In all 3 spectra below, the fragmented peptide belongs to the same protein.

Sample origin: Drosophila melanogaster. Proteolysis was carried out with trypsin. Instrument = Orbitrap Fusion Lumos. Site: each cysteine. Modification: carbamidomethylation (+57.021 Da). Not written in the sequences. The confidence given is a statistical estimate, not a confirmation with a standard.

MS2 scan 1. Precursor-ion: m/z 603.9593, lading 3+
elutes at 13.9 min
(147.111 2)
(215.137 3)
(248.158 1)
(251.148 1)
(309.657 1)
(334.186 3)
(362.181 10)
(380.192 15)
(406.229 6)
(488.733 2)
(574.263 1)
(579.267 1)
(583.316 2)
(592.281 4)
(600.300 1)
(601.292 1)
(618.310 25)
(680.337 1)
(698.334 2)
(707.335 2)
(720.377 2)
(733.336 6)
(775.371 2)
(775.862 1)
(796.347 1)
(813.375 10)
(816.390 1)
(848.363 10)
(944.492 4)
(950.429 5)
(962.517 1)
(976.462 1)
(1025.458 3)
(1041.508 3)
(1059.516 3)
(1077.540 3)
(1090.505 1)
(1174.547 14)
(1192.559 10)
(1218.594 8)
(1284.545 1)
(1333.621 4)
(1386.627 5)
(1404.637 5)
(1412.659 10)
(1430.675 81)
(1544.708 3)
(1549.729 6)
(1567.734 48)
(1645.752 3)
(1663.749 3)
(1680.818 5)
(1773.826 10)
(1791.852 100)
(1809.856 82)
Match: ELHPDKNKDDPDASTK - 99%
Peak assignments: p at 1809.856 | y13 at 1430.675 | y14 at 1567.734 | y6 at 618.310 | b3 at 380.192 | b10-H2O at 1174.547 | y13-H2O at 1412.659 | b3-H2O at 362.181 | y8 at 848.363 | b10 at 1192.559 | y11 at 1218.594 | y7 at 733.336 | y14-H2O at 1549.729 | y4 at 406.229 | y15 at 1680.818 | b12 at 1404.637 | b12-H2O at 1386.627 | y12 at 1333.621 | b8-H2O at 944.492 | b9-H2O at 1059.516 | b15-H2O at 1645.752 | a2 at 215.137 | b9 at 1077.540 | b15 at 1663.749 | b14-H2O at 1544.708 | internal PDKNK at 583.316 | y14-H2O++ at 775.371 | y9++ at 488.733 | y1 at 147.111 | y13-NH3++ at 707.335 | y9 at 976.462 | y2 at 248.158 | b8 at 962.517 | y14-NH3++ at 775.862 | y10 at 1090.505 | b5-H2O at 574.263 | b7-H2O at 816.390 | y6-H2O at 600.300 | y6++ at 309.657

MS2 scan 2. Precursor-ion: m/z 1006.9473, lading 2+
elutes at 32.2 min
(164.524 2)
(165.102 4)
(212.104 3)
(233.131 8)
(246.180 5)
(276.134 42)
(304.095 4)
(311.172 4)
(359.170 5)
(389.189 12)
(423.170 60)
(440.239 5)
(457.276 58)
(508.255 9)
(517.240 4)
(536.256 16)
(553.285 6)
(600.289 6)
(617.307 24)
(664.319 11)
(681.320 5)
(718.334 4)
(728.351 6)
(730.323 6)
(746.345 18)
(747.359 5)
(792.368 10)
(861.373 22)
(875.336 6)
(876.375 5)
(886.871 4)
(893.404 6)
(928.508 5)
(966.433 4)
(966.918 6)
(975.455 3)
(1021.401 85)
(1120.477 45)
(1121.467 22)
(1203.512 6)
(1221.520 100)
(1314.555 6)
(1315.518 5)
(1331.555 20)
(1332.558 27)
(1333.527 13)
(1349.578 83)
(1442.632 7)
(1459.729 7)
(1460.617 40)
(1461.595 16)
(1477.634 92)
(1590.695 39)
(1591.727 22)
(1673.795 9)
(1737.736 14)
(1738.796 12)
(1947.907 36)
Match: FQM[Oxidation]IQQTVCDECPNVK - 99%
Peak assignments: y10 at 1221.520 | y12 at 1477.634 | y8 at 1021.401 | y11 at 1349.578 | b3 at 423.170 | y4 at 457.276 | y9 at 1120.477 | b2 at 276.134 | y12-NH3 at 1460.617 | y11-NH3 at 1332.558 | y5 at 617.307 | y7 at 861.373 | y11-H2O at 1331.555 | y6 at 746.345 | b4 at 536.256 | y14 at 1737.736 | b5 at 664.319 | b6 at 792.368 | a4 at 508.255 | b7 at 893.404 | y12-H2O++ at 730.323 | y10-H2O at 1203.512 | y2 at 246.180 | b3-CH4SO at 359.170 | internal QM[Oxidation]IQ at 517.240 | internal PNV at 311.172 | b8-NH3 at 975.455 | internal PN at 212.104

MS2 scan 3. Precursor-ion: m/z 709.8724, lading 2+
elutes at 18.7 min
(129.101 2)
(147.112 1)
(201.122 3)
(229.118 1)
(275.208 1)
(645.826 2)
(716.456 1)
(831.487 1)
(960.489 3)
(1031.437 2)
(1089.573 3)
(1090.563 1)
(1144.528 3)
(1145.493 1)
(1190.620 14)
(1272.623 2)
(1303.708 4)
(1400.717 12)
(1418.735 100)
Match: DLTEEDKEALKK - 99%
Peak assignments: p at 1418.735 | y10 at 1190.620 | y11 at 1303.708 | b10 at 1144.528 | y9 at 1089.573 | a2 at 201.122 | y1-H2O at 129.101 | b11 at 1272.623 | b9 at 1031.437 | y7 at 831.487 | y6 at 716.456 | y2 at 275.208 | y1 at 147.112 | b2 at 229.118

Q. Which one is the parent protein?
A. DnaJ homolog shv (shv, Q9VPQ2).

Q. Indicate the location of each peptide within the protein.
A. ELHPDKNKDDPDASTK (51-66), FQMIQQTVCDECPNVK (184-199), DLTEEDKEALKK (329-340).

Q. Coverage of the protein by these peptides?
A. The coverage comes to 44 of 354 residues, or 12%.